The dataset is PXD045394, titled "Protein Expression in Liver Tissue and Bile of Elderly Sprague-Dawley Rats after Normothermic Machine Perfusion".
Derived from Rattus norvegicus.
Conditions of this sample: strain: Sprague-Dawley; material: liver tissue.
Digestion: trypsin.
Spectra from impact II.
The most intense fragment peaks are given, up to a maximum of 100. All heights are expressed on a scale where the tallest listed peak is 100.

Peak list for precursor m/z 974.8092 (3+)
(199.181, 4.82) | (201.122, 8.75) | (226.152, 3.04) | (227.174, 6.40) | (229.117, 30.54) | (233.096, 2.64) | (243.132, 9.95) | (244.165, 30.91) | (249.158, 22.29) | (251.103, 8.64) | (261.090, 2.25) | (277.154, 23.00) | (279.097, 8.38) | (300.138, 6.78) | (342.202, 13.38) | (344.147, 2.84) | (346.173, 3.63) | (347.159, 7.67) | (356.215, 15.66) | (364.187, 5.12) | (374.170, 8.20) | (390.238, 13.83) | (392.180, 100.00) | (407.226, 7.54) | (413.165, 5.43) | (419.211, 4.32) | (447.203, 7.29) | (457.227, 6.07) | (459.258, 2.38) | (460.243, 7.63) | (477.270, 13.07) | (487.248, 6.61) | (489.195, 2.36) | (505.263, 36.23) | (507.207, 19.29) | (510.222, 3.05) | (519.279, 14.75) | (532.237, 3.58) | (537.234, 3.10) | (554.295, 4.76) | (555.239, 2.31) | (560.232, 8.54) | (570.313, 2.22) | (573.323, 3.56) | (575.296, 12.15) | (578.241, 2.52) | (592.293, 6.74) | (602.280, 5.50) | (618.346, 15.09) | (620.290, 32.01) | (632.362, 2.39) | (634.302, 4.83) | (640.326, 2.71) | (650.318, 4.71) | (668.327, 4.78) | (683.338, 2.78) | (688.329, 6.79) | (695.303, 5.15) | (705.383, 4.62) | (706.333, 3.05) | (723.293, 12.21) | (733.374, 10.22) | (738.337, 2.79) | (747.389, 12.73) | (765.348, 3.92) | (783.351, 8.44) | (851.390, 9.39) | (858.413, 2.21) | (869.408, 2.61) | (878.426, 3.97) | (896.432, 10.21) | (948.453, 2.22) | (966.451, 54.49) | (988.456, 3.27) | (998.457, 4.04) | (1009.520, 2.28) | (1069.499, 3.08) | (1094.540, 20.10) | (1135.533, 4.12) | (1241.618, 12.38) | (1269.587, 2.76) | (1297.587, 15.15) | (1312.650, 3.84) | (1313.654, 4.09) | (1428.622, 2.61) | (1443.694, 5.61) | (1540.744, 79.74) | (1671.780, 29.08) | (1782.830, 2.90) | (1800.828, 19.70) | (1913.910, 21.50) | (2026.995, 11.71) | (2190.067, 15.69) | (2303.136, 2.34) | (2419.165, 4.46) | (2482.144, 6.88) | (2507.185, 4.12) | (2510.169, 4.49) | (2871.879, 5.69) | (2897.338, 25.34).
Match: LDYIDLYIIEMPMAFKPGEEFYPK
Estimated probability: 99%
Alternatives: none in contention
PTMs: none
Backbone bonds with an ion: 20 of 23
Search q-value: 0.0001
Taxon: Rattus norvegicus
Residues the ladder does not order: L1-D2, G18-E19, P23-K24
Annotated peaks: internal II-28 199.181; a2 201.122; internal II 227.174; b2 229.117; internal EM-28 233.096; internal IE 243.132; y2 244.165; internal YI-28 249.158; internal DY-28 251.103; internal EM 261.090; internal YI 277.154; internal DY 279.097; internal PMA 300.138; internal IDL 342.202; internal IIE 356.215; a3 364.187; b3-18 374.170; internal LYI 390.238; b3 392.180; y3 407.226; internal PGEE 413.165; internal PMAF 447.203; a4 477.270; b4-18 487.248; b4 505.263; internal DYID 507.207; internal YIIE 519.279; internal EFYP 537.234; y4 554.295; internal PGEEF 560.232; internal PMAFK 575.296; a5 592.293; b5-18 602.280; b5 620.290; y5 683.338; a6 705.383; internal PGEEFY 723.293; b6 733.374; y7-18 851.390; y7 869.408; b7-18 878.426; b7 896.432; y8 966.451; b8 1009.520; y9 1094.540; y10 1241.618; y11 1312.650; y11+i 1313.654; y12 1443.694; y13 1540.744; y14 1671.780; y15-18 1782.830; y15 1800.828; y16 1913.910; y17 2026.995; y18 2190.067; y19 2303.136